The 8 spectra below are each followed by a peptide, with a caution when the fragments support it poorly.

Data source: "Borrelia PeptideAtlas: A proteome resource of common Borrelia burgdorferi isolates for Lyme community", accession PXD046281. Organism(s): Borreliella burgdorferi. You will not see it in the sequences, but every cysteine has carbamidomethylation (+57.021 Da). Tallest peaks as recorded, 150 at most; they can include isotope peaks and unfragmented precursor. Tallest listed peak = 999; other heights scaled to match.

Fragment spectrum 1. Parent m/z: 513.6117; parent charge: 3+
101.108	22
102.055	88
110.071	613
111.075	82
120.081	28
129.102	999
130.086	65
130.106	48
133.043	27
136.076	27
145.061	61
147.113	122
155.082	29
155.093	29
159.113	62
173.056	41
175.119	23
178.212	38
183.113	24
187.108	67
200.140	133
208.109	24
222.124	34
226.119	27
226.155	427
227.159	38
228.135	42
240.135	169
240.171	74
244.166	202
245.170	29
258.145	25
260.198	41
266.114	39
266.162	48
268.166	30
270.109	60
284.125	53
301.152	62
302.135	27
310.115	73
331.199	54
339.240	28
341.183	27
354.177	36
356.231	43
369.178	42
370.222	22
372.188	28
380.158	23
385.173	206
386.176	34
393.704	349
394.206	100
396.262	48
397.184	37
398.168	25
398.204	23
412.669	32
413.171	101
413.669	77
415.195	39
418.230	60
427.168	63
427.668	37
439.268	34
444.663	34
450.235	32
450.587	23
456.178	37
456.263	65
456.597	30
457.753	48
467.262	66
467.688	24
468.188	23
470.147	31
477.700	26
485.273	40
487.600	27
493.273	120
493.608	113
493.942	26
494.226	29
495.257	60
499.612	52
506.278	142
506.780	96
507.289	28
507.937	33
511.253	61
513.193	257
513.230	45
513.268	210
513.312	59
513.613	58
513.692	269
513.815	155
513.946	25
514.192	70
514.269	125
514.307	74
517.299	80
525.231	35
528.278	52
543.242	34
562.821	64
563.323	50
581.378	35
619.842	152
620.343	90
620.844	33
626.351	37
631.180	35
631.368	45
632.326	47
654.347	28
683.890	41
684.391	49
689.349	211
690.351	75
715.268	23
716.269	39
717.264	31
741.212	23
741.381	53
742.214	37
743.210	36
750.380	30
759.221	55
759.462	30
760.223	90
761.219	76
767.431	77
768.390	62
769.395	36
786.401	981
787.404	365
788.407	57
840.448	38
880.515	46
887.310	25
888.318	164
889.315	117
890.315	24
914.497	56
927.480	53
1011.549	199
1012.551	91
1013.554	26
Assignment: [Acetyl]-EKNLPKPGDVSSPK at M+1 [0.75]; or [Acetyl]-EKN[Deamidated]LPKPGDVSSPK [0.15]
Fragment matches, assuming the first: 147.113 y1+ | 244.166 y2+ | 331.199 y3+ | 418.230 y4+ | 517.299 y5+ | 632.326 y6+ | 689.349 y7+ | 786.401 y8+ | 393.704 y8++ | 914.497 y9+ | 457.753 y9++ | 1011.549 y10+ | 506.278 y10++ | 562.821 y11++ | 619.842 y12++ | 683.890 y13++ | 456.263 y13+++ | 129.102 y1-H2O+ | 130.086 y1-NH3+ | 226.155 y2-H2O+ | 768.390 y8-H2O+ | 270.109 internal PGD | 284.125 internal DVS-H2O | 302.135 internal DVS | 339.240 internal LPK | 356.231 internal KNL | 369.178 internal PGDV | 398.204 internal KPGD | 495.257 internal PKPGD | 543.242 internal PGDVSS | 101.108 Imm-K | 102.055 Imm-E | 130.106 y1-H2O+ 13C | 227.159 y2-H2O+ 13C | 245.170 y2+ 13C | 394.206 y8++ 13C | 456.597 y13+++ 13C | 506.780 y10++ 13C | 507.289 y10++ 13C2 | 563.323 y11++ 13C | 620.343 y12++ 13C | 620.844 y12++ 13C2 | 684.391 y13++ 13C | 690.351 y7+ 13C | 769.395 y8-H2O+ 13C | 787.404 y8+ 13C | 788.407 y8+ 13C2 | 1012.551 y10+ 13C | 1013.554 y10+ 13C2

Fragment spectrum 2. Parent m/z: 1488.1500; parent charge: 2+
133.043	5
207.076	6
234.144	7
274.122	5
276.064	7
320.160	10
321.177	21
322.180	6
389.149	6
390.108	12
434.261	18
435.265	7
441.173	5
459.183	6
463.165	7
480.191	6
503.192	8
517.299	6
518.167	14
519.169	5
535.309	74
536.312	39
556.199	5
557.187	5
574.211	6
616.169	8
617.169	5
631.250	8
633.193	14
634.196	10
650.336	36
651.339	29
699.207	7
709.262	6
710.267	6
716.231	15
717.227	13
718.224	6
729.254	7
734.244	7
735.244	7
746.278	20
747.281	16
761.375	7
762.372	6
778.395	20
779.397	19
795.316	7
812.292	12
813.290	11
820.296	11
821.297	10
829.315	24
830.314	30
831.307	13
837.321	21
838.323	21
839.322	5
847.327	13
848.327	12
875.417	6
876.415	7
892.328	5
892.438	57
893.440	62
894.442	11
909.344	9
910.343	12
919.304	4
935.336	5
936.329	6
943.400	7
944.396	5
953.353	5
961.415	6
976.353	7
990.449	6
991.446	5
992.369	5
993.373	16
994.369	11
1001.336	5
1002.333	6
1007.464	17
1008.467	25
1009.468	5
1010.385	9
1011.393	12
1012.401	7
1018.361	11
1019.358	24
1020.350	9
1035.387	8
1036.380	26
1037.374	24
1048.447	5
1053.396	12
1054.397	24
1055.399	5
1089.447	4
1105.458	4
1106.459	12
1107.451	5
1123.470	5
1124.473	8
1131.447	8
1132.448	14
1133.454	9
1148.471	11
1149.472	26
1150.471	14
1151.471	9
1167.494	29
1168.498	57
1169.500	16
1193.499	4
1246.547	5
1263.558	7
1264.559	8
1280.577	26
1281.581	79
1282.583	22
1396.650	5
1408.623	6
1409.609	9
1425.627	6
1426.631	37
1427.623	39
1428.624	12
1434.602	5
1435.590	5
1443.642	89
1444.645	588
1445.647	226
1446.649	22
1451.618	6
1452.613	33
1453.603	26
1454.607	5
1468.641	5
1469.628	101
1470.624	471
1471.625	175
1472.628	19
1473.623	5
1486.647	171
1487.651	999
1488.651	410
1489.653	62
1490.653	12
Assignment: unassigned

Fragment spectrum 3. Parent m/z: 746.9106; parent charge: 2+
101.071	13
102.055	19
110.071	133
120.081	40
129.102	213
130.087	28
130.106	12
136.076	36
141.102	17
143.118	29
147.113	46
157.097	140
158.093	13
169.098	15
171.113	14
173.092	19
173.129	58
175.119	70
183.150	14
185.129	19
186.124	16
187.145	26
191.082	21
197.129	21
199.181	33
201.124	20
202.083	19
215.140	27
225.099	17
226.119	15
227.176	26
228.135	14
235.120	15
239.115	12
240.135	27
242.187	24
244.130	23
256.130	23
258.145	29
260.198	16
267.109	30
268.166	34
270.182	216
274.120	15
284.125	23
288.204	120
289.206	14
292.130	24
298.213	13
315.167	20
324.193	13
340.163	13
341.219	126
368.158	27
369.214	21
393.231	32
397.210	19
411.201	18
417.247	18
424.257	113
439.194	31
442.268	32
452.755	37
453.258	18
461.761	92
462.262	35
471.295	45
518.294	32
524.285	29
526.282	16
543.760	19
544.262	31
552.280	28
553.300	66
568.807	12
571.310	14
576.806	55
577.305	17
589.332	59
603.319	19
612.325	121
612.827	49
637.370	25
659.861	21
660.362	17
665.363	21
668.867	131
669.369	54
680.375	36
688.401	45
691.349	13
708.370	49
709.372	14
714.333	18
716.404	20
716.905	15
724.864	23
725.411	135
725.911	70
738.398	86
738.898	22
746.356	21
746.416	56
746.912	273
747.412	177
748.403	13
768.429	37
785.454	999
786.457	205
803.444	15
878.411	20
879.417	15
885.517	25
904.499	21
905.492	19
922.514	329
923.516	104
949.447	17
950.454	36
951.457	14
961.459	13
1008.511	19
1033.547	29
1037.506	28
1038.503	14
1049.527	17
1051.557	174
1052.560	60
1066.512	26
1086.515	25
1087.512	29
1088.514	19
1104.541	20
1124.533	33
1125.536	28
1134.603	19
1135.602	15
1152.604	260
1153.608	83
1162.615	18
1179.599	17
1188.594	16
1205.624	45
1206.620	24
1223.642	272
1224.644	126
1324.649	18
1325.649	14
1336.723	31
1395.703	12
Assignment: [Acetyl]-IIATEHPVATELR at M+1 [0.90]
Cleavages seen: 12 of 12
Fragment matches: 175.119 y1+ | 288.204 y2+ | 417.247 y3+ | 518.294 y4+ | 589.332 y5+ | 688.401 y6+ | 785.454 y7+ | 393.231 y7++ | 922.514 y8+ | 461.761 y8++ | 1051.557 y9+ | 526.282 y9++ | 1152.604 y10+ | 576.806 y10++ | 1223.642 y11+ | 612.325 y11++ | 1336.723 y12+ | 668.867 y12++ | 158.093 y1-NH3+ | 768.429 y7-NH3+ | 904.499 y8-H2O+ | 452.755 y8-H2O++ | 1033.547 y9-H2O+ | 1134.603 y10-H2O+ | 1205.624 y11-H2O+ | 603.319 y11-H2O++ | 659.861 y12-H2O++ | 746.416 precursor++ | 143.118 internal VA-CO | 171.113 internal VA | 173.092 internal AT | 185.129 internal IA | 197.129 internal PV | 235.120 internal HP | 239.115 internal EH-CO | 267.109 internal EH | 268.166 internal PVA | 368.158 internal TEH | 369.214 internal PVAT | 439.194 internal ATEH | 102.055 Imm-E | 110.071 Imm-H | 289.206 y2+ 13C | 453.258 y8-H2O++ 13C | 462.262 y8++ 13C | 577.305 y10++ 13C | 612.827 y11++ 13C | 660.362 y12-H2O++ 13C | 669.369 y12++ 13C | 746.912 precursor++ 13C | 747.412 precursor++ 13C2 | 786.457 y7+ 13C | 905.492 y8-H2O+ 13C | 923.516 y8+ 13C | 1052.560 y9+ 13C | 1135.602 y10-H2O+ 13C | 1153.608 y10+ 13C | 1206.620 y11-H2O+ 13C | 1224.644 y11+ 13C

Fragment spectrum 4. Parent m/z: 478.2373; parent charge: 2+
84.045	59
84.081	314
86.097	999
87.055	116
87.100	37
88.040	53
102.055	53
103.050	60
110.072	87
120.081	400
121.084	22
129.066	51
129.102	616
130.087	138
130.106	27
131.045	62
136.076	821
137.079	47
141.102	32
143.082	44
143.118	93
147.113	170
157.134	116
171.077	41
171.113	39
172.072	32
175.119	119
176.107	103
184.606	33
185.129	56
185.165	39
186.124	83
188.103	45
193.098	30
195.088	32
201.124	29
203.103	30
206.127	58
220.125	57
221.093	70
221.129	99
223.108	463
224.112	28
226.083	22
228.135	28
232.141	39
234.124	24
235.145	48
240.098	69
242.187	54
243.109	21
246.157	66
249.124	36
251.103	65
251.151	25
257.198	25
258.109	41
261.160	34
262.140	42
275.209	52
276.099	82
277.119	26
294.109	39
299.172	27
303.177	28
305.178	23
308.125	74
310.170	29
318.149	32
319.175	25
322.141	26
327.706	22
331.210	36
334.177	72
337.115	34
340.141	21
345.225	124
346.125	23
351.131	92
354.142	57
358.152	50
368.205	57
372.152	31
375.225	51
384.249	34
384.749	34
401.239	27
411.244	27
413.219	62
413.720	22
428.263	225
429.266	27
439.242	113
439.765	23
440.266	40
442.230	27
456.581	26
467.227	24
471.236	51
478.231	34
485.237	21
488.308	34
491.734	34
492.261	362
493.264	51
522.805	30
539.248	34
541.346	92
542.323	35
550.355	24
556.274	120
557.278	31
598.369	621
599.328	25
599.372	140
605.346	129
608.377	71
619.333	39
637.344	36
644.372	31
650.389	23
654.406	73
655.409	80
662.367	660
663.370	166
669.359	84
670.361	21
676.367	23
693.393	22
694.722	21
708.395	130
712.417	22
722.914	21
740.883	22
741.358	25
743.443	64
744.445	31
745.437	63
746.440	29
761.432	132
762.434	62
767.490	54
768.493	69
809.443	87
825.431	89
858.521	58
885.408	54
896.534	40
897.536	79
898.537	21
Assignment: [Acetyl]-SYGIM[Oxidation]VAR at M+1 [0.90]
Cleavages seen: 7 of 7
Fragment matches: 175.119 y1+ | 246.157 y2+ | 345.225 y3+ | 492.261 y4+ | 605.346 y5+ | 303.177 y5++ | 662.367 y6+ | 825.431 y7+ | 413.219 y7++ | 428.263 y4-CH4SO+ | 541.346 y5-CH4SO+ | 598.369 y6-CH4SO+ | 761.432 y7-CH4SO+ | 102.055 a1+ | 322.141 a3+ | 318.149 internal GIM[Oxidation] | 334.177 internal YGI | 86.097 Imm-L/I | 136.076 Imm-Y | 87.100 Imm-L/I 13C | 137.079 Imm-Y 13C | 413.720 y7++ 13C | 429.266 y4-CH4SO+ 13C | 493.264 y4+ 13C | 599.372 y6-CH4SO+ 13C | 663.370 y6+ 13C | 762.434 y7-CH4SO+ 13C

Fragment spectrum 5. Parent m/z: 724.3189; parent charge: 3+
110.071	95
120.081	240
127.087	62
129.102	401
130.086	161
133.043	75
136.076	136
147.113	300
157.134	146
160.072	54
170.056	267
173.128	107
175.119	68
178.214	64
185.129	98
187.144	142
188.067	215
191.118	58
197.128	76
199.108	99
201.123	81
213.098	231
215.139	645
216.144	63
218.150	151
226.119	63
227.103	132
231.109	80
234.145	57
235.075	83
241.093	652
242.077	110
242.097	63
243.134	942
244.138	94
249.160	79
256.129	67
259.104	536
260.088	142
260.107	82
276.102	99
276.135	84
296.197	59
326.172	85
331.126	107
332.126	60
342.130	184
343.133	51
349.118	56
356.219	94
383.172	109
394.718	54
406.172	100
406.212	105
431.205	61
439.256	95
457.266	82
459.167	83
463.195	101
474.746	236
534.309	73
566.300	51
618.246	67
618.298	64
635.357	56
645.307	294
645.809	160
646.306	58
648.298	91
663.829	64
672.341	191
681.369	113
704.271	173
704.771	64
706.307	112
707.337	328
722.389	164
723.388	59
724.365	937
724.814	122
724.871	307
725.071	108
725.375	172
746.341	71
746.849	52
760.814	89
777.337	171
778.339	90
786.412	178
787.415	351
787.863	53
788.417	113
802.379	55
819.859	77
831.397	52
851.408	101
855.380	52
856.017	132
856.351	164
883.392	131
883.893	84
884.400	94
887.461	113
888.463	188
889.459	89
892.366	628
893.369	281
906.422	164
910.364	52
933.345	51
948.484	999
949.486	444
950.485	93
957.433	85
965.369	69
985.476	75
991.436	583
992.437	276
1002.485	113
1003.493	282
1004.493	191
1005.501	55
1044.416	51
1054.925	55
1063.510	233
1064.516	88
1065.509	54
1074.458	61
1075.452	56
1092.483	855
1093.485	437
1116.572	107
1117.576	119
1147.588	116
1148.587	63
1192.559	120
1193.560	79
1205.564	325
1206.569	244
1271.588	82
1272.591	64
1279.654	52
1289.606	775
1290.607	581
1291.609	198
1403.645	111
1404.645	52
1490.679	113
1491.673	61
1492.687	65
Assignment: [Acetyl]-GSAFGAM[Oxidation]SNPEDPESTKCVK at M+1 [0.98]
Cleavages seen: 12 of 19
Fragment matches: 147.113 y1+ | 406.212 y3+ | 534.309 y4+ | 635.357 y5+ | 722.389 y6+ | 948.484 y8+ | 474.746 y8++ | 1063.510 y9+ | 1192.559 y10+ | 1289.606 y11+ | 645.307 y11++ | 1403.645 y12+ | 1490.679 y13+ | 883.392 y16++ | 129.102 y1-H2O+ | 130.086 y1-NH3+ | 1271.588 y11-H2O+ | 276.102 internal GAM[Oxidation] | 276.135 internal AFG | 342.130 internal PED | 349.118 internal M[Oxidation]SN | 120.081 Imm-F | 133.043 Imm-C(cam) | 343.133 internal PED 13C | 645.809 y11++ 13C | 646.306 y11++ 13C2 | 723.388 y6+ 13C | 883.893 y16++ 13C | 884.400 y16++ 13C2 | 949.486 y8+ 13C | 950.485 y8+ 13C2 | 1064.516 y9+ 13C | 1065.509 y9+ 13C2 | 1193.560 y10+ 13C | 1272.591 y11-H2O+ 13C | 1290.607 y11+ 13C | 1291.609 y11+ 13C2 | 1404.645 y12+ 13C | 1491.673 y13+ 13C | 1492.687 y13+ 13C2

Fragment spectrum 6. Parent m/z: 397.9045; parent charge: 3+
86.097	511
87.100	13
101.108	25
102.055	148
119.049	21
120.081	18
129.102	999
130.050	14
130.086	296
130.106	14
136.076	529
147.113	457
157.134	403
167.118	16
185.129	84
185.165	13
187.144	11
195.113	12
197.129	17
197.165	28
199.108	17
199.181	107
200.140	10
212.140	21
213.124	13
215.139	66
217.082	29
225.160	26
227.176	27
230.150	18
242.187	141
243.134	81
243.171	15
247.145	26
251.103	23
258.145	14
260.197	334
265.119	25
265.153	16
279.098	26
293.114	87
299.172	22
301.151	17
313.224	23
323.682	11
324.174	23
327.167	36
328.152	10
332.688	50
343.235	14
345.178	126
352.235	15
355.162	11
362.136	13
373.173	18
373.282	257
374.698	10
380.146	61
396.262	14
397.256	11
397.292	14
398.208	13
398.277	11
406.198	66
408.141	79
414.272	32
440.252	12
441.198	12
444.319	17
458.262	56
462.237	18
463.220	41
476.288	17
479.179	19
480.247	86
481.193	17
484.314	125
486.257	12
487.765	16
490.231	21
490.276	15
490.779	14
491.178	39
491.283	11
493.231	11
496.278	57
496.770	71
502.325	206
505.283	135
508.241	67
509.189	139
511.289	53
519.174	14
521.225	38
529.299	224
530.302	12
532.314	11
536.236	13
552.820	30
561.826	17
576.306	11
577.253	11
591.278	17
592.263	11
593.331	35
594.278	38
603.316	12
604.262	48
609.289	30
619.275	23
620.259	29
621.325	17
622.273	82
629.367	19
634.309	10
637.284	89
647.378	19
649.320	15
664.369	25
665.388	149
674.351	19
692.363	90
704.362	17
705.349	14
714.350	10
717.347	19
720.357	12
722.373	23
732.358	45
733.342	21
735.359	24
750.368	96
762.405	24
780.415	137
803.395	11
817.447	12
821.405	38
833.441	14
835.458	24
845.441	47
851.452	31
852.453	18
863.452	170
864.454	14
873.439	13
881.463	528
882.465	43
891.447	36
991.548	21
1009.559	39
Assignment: [Acetyl]-IN[Deamidated]KKYELIK [0.99]
Cleavages seen: 5 of 8
Fragment matches: 147.113 y1+ | 260.197 y2+ | 373.282 y3+ | 187.144 y3++ | 502.325 y4+ | 665.388 y5+ | 129.102 y1-H2O+ | 130.086 y1-NH3+ | 242.187 y2-H2O+ | 243.171 y2-NH3+ | 484.314 y4-H2O+ | 647.378 y5-H2O+ | 243.134 a2+ | 406.198 internal YEL | 86.097 Imm-L/I | 101.108 Imm-K | 102.055 Imm-E | 136.076 Imm-Y | 87.100 Imm-L/I 13C | 130.106 y1-H2O+ 13C

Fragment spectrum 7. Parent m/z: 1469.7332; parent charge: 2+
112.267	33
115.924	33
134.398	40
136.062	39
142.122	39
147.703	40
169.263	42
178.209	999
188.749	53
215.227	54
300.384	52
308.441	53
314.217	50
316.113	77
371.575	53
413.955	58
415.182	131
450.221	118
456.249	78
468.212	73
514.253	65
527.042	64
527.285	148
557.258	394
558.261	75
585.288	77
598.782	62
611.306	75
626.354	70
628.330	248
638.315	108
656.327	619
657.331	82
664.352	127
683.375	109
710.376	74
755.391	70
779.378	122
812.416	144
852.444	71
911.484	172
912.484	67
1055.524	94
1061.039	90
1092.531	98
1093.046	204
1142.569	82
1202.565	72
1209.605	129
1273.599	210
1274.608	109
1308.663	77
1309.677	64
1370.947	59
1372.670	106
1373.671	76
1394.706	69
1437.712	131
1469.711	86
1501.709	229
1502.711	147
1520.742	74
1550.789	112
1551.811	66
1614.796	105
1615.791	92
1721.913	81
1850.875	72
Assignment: unidentified

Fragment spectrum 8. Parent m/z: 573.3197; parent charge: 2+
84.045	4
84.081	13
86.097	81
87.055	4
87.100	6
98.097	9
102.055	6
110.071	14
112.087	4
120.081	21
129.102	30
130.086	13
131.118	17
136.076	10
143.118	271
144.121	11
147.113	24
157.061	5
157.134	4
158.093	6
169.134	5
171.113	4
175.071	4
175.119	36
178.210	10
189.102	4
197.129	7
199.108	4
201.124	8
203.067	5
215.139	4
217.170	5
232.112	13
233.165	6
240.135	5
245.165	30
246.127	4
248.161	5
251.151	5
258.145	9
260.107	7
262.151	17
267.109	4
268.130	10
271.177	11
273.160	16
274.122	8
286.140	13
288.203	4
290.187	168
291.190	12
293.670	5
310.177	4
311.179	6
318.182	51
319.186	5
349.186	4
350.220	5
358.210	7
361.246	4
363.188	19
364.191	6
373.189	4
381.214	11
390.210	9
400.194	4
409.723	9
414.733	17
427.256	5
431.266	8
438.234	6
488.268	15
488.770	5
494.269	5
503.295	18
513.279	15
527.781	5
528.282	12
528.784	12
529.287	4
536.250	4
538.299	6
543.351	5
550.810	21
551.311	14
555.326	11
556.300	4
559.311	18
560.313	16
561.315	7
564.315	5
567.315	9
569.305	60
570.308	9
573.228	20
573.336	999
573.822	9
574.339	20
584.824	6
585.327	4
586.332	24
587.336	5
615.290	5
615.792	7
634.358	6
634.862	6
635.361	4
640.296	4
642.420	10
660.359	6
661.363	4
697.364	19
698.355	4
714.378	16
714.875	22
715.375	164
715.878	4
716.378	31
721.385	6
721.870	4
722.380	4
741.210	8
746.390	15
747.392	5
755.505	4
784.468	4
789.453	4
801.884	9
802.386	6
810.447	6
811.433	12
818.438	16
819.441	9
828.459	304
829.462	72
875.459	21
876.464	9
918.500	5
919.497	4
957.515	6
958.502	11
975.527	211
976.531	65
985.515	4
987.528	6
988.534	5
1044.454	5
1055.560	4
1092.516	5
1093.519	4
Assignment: none found